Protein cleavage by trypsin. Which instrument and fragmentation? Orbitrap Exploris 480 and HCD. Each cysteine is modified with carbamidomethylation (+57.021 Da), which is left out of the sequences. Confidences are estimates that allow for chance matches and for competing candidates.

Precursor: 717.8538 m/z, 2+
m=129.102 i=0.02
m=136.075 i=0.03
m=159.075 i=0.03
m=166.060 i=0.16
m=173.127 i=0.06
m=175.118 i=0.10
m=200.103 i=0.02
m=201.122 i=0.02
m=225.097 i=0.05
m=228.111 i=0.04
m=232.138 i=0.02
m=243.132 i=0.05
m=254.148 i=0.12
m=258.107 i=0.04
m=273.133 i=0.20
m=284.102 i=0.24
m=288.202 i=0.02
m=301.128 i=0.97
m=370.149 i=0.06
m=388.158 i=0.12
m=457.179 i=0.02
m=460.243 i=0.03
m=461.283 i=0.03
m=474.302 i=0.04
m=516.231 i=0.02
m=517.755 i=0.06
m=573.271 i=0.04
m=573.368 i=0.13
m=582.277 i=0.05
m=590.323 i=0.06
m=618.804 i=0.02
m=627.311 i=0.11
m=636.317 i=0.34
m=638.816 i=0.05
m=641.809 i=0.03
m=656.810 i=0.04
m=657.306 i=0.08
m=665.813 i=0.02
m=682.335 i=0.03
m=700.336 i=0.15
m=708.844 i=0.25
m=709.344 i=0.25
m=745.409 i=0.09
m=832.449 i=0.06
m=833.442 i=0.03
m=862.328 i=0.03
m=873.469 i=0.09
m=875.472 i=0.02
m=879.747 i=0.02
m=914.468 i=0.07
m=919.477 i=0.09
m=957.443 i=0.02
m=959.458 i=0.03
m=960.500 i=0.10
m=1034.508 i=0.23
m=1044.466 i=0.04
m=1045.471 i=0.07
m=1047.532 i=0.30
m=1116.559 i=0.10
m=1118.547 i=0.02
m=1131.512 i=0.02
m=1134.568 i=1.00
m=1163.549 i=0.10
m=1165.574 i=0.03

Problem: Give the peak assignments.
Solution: 175.118 = y1 | 288.202 = y2 | 474.302 = y4 | 573.368 = y5 | 745.409 = y7 | 873.469 = y8 | 960.500 = y9 | 1047.532 = y10 | 1134.568 = y11 | 636.317 = y12++ | 301.128 = b2 | 388.158 = b3 | 862.328 = b8 | 1116.559 = y11-H2O | 627.311 = y12-H2O++ | 370.149 = b3-H2O | 457.179 = b4-H2O | 273.133 = a2 | 708.844 = p-H2O++ | 709.344 = p-NH3++ | 225.097 = HS internal | 136.075 = imm(Y)

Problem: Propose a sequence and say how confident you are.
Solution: YHSSSQGDVSVIR 99%

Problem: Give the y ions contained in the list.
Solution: y1, y2, y4, y5, y7, y8, y9, y10, y11 and y12.